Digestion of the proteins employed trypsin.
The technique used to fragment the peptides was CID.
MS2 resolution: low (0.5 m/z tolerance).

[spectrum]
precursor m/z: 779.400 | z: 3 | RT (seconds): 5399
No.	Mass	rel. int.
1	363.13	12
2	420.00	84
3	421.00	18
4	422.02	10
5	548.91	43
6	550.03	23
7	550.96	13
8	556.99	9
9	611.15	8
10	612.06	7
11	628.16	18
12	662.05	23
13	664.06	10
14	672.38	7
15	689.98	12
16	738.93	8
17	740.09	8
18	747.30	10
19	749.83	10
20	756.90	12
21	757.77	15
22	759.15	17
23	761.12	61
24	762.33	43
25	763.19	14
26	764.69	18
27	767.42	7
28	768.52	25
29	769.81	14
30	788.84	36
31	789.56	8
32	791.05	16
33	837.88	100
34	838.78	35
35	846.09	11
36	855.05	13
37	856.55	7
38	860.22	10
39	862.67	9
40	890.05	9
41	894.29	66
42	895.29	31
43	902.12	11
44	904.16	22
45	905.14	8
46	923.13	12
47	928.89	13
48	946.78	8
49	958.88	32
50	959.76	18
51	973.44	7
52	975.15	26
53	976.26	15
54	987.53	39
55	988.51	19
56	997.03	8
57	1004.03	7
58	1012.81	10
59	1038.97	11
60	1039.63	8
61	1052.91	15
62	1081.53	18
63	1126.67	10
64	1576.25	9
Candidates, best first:
- VSQELAYLASDADLVVLEGMGR (99%)
Matched intensity: 58%
Bond coverage: 15 of 21
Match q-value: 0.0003
Precursor neutral mass: 2335.178 Da
Order taken from the database: V1-E4, S10-D13
Assigned peaks:
| m/z | ion |
|---|---|
| 363.13 | y3 |
| 420.00 | y4 |
| 421.00 | y4 M+1 |
| 548.91 | y5 |
| 556.99 | b5 |
| 628.16 | b6 |
| 662.05 | y6 |
| 738.93 | b14^2+ |
| 761.12 | y7 |
| 788.84 | b15^2+ |
| 791.05 | b7 |
| 837.88 | b16^2+ |
| 855.05 | y16^2+ |
| 860.22 | y8 |
| 890.05 | y17^2+ |
| 894.29 | b17^2+ |
| 904.16 | b8 |
| 905.14 | b8 M+1 |
| 946.78 | y18^2+ |
| 958.88 | b18^2+ |
| 973.44 | y9 |
| 975.15 | b9 |
| 976.26 | b9 M+1 |
| 987.53 | b19^2+ |
| 1052.91 | b20^2+ |
| 1081.53 | b21^2+ |